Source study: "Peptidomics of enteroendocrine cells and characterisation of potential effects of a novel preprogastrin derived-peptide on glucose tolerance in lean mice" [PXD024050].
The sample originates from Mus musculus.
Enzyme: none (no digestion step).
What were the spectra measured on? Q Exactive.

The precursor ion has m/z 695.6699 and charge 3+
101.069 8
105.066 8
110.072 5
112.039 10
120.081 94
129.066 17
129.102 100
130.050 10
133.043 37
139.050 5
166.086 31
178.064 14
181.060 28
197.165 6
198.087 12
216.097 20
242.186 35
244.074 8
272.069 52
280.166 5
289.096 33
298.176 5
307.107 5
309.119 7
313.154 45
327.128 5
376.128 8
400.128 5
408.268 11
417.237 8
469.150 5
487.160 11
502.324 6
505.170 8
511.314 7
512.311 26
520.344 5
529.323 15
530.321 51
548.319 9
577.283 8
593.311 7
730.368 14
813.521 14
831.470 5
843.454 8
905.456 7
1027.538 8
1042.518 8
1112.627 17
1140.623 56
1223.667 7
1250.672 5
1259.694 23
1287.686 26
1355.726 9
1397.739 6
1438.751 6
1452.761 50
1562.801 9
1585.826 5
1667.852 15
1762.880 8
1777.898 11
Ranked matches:
- [+42.0106]-SC[+57.0215]QSQPSLLHKYMGIFF 99%
Precursor error: +0.9 ppm; Share of listed intensity explained: 39%; Cleavages seen: 9 of 16; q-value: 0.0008; Protein: Sulfotransferase (Sult6b2, B7ZWN4); Residues: 2-18; Protein's organism: Mus musculus; Precursor neutral mass: 2083.988 Da; Stretches of unproven order: C2-Q3, S7-L9, K11-I15
Fragment ions: 166.086 is y1, 313.154 is y2, 905.456 is y7, 1042.518 is y8, 1355.726 is y11, 1452.761 is y12, 1667.852 is y14, 130.050 is b1, 505.170 is b4, 1777.898 is y15-H2O, 272.069 is b2-H2O, 400.128 is b3-H2O, 487.160 is b4-H2O, 280.166 is int PSL-H2O, 298.176 is int PSL, 376.128 is int C[+57.0215]QS, 548.319 is int PSLLH, 101.069 is imm. Q, 110.072 is imm. H, 120.081 is imm. F, 133.043 is imm. C(cam)